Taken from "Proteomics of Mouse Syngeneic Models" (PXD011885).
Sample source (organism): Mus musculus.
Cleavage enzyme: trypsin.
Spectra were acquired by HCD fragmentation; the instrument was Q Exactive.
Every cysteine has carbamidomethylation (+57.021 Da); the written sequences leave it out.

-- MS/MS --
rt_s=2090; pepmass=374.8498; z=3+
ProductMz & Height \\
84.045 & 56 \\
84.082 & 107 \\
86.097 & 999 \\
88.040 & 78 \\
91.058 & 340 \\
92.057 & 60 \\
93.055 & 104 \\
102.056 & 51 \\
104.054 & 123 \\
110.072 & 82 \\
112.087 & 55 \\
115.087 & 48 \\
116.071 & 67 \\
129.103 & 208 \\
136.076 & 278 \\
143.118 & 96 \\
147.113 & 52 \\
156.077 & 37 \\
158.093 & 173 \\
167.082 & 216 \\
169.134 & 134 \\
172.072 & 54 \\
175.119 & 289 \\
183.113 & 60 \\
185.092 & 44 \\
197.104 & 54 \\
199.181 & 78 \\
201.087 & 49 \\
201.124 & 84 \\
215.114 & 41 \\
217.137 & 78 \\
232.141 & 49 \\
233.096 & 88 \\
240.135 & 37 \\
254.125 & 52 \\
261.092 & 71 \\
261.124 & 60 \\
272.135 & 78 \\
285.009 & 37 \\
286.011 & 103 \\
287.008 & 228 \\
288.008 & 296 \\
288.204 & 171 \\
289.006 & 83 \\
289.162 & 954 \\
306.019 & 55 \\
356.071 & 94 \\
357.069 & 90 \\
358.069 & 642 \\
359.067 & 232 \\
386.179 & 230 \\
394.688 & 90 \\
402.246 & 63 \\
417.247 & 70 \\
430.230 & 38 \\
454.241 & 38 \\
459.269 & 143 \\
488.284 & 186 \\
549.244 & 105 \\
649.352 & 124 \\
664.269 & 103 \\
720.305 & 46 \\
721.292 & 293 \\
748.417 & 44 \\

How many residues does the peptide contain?
A total of 11 residues.

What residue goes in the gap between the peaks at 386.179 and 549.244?
A difference of 163.065 is observed; it matches tyrosine (Y), residue mass 163.063.

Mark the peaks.
86.097  L/I immonium
289.162  y(3)
721.292  b(7)
175.119  y(1)
136.076  Y immonium
386.179  b(4)
158.093  y(1)-NH3
459.269  y(5)
549.244  b(5)
664.269  b(6)
88.040  D immonium
272.135  y(3)-NH3
402.246  y(4)
112.087  R-NH3 immonium
197.104  b(2)-NH3
254.125  b(3)-NH3
232.141  y(2)
215.114  y(2)-NH3

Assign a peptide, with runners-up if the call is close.
* GRGDYDGIGGR 0.99

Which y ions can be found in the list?
y1, y2, y3, y4 and y5.

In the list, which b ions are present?
b4, b5, b6 and b7.

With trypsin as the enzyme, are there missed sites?
The missed-cleavage count is 1, with no cut after R2.